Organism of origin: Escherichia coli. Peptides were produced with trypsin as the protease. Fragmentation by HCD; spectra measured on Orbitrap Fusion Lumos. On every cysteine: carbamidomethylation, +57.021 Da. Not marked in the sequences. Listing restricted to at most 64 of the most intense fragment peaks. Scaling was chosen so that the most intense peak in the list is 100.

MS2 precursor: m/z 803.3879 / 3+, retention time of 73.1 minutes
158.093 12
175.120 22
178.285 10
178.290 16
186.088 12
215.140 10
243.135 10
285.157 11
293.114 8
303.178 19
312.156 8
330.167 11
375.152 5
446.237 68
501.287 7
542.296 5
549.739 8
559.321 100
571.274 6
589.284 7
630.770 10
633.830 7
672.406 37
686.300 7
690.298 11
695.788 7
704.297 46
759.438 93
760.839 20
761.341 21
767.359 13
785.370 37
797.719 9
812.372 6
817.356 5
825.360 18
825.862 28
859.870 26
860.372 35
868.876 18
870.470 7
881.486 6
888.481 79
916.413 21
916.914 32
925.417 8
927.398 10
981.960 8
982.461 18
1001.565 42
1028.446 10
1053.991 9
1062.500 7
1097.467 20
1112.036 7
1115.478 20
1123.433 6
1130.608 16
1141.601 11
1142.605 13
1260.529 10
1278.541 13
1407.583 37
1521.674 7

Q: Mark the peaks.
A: 175.120 y1 +R, 303.178 y2 +Q, 446.237 y3 +E(me), 559.321 y4 +L, 672.406 y5 +L, 759.438 y6 +S, 888.481 y7 +E, 1001.565 y8 +L, 501.287 y8 2+, 1130.608 y9 +E, 1062.500 y17 2+, 1112.036 y18 2+ +V, 186.088 b2 +NA, 285.157 b3 +V, 812.372 b7, 927.398 b8 +D, 1028.446 b9 +T, 1115.478 b10 +S, 1278.541 b11 +Y, 1407.583 b12 +E, 704.297 b12 2+, 760.839 b13 2+ +L, 825.360 b14 2+ +E, 868.876 b15 2+ +S, 925.417 b16 2+ +L, 981.960 b17 2+ +L, 542.296 y4-NH3, 870.470 y7-H2O, 1053.991 y17-NH3 2+, 1097.467 b10-H2O, 1260.529 b11-H2O, 630.770 b11-H2O 2+, 695.788 b12-NH3 2+, 859.870 b15-H2O 2+, 916.413 b16-H2O 2+, 158.093 a2, 215.140 internal EL-CO, 243.135 internal EL, 293.114 internal YE, 312.156 internal LES-H2O, 330.167 internal LES, 761.341 b13 2+ 13C, 825.862 b14 2+ 13C, 860.372 b15-H2O 2+ 13C, 916.914 b16-H2O 2+ 13C, 982.461 b17 2+ 13C

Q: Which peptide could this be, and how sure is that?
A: NAVENHFDTSYELESLLE(me)QR
Conf.: good
Runners-up: nothing close